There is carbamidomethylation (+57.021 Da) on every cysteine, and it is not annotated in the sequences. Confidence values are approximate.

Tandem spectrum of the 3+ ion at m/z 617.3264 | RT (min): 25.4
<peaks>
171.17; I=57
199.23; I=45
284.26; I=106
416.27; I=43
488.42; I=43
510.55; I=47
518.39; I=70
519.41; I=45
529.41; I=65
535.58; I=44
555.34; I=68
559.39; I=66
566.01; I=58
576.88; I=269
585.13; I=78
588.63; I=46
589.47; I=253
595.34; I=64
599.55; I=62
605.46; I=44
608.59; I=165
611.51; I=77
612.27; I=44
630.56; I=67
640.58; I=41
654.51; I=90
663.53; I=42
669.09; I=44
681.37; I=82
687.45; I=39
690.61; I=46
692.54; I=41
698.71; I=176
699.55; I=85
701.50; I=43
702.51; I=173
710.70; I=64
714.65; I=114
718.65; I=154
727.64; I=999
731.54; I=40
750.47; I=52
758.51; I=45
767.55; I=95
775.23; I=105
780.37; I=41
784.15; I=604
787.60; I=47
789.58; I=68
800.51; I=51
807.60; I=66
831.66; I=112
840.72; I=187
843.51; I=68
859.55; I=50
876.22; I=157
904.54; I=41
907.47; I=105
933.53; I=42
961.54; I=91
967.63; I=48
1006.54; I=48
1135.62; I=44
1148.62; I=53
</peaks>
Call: VAIIGYGSQGHAHANNLK
How sure: confident
Elemental formula: C81H128N26O24 | Calculated mass: 1848.9595 Da | Mass error: -1.1 ppm | Intensity explained: 48% | Bonds covered: 10 of 17 | Neutral mass: 1848.957 Da | Order not fixed by the main ion series: Y6-Q9, A12-H13, N15-K18
Interpreted peaks:
171.17  b2
284.26  b3
488.42  y4
559.39  y5
608.59  y12-H2O²⁺
698.71  y13²⁺
718.65  y14-H2O²⁺
727.64  y14²⁺
750.47  y7-NH3
767.55  y7
784.15  y15²⁺
831.66  y16-H2O²⁺
840.72  y16²⁺
876.22  y17²⁺
904.54  y8
961.54  y9

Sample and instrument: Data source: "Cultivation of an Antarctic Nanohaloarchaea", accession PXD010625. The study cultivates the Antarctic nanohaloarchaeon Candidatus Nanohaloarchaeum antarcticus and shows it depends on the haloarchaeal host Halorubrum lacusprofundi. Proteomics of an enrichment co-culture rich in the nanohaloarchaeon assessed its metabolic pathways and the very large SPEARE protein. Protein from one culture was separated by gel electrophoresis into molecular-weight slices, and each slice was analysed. Sample details: run type: fraction series; organism: Candidatus Nanohaloarchaeum antarcticus with Halorubrum lacusprofundi (enrichment co-culture); material: cells (whole cell protein extract); extract: SDS-PAGE gel slice, in-gel trypsin digest; fraction: gel slice 52-95 kDa. Protease used: trypsin. For these measurements the instrument was Orbitrap Fusion Lumos. MS2 resolution: low (0.5 m/z tolerance).